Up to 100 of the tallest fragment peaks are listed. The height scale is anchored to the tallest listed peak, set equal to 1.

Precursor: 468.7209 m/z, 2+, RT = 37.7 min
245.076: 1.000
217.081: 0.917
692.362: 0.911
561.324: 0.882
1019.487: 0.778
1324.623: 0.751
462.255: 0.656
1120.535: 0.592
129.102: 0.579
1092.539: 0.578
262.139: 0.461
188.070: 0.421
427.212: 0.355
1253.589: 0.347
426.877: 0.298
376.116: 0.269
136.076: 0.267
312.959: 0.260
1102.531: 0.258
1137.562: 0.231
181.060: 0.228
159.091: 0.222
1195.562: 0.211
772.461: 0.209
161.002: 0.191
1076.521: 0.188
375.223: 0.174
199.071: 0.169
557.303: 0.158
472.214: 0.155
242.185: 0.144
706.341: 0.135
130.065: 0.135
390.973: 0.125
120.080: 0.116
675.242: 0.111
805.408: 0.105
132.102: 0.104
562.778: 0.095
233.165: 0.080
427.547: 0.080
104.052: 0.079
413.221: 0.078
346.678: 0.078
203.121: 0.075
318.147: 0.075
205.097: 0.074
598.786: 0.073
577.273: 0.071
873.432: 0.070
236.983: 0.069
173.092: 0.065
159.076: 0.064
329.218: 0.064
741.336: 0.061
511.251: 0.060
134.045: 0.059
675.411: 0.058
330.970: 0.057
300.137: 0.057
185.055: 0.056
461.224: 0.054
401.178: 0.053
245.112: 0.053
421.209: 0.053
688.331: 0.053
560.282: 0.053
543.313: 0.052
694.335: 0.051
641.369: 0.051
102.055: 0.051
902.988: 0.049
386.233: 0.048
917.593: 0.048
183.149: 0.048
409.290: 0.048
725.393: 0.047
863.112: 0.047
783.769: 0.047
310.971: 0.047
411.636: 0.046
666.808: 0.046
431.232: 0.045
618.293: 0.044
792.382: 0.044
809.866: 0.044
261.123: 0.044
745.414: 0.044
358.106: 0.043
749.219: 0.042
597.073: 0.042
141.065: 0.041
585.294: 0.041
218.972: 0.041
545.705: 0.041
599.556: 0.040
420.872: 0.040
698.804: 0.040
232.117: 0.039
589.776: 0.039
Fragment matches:
ion	m/z
y(1)	134.045
y(2)	262.139
y(3)	375.223
y(4)	462.255
y(5)	561.324
y(6)	692.362
b(2)	245.076
b(3)	376.116
y(2)-NH3	245.112
y(5)-H2O	543.313
b(3)-H2O	358.106
a(2)	217.081
internal MVS-H2O	300.137
internal MVS	318.147
internal SLK	329.218
internal MVSL	431.232
E immonium	102.055
M immonium	104.052
Putative peptide: DEMVSLKD - 0.99
Calculated mass: 935.4270 Da
Explained intensity: 34%
Cleavages seen: 6 of 7
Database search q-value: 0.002
Protein match: Heat shock protein HSP 90-alpha (HSP90AA1, P07900)
Protein positions: 472-479
Residues the ladder does not order: D1-E2

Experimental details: Taxon: Homo sapiens. Recorded for this sample: strain: C8166; material: T cell line cells; treatment: HIV-1 IIIB infection; extract: HLA class I-bound peptides (W6/32 immunoprecipitation). No protease was added before measurement. Spectrometer: Orbitrap Fusion Lumos.